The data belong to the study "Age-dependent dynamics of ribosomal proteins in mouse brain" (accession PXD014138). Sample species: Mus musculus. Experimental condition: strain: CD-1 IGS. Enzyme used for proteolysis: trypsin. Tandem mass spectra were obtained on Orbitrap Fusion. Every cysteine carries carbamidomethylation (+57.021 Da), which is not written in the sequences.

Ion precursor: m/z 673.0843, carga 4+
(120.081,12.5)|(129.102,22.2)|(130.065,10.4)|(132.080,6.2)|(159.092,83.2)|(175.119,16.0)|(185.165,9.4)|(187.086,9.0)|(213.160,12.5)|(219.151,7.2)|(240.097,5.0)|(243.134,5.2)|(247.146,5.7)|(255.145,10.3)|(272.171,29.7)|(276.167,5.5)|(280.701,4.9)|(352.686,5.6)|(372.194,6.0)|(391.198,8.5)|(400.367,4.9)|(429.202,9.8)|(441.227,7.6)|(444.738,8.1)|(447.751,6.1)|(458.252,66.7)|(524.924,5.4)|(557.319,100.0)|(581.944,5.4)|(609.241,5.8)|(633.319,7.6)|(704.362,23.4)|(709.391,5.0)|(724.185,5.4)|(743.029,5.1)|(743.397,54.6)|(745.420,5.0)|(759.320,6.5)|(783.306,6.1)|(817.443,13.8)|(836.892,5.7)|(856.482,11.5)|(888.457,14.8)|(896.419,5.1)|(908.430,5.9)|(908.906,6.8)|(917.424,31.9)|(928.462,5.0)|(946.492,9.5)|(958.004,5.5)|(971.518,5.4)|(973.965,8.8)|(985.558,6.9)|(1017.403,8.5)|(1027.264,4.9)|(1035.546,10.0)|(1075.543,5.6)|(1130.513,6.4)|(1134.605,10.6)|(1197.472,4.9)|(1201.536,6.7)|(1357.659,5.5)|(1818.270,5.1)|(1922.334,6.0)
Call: FKDLEALEEEKEQEDLWVWPR (0.98)
Mods: none
Calculated monoisotopic mass: 2688.3071 Da
Error: +0.4 ppm
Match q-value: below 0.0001
Protein: Brevican core protein (Bcan, Q61361)
Protein positions: 454-474
Species: Mus musculus
Observed mass: 2688.308 Da
Order not fixed by the main ion series: F1-K2, L4-E5, E10-K11, E12-E14
Annotation: 120.081 imm(F), 159.092 imm(W), 175.119 y1, 243.134 internal-LE, 255.145 y2-NH3, 272.171 y2, 276.167 b2, 352.686 b6^2, 391.198 b3, 429.202 internal-DLEA, 441.227 y3-NH3, 458.252 y3, 557.319 y4, 581.944 y13^3, 633.319 b5, 704.362 b6, 743.397 y5, 817.443 b7, 856.482 y6, 908.430 b15-H2O^2, 908.906 b15-NH3^2, 917.424 b15^2, 946.492 b8, 971.518 y7, 973.965 b16^2, 1075.543 b9, 1357.659 y10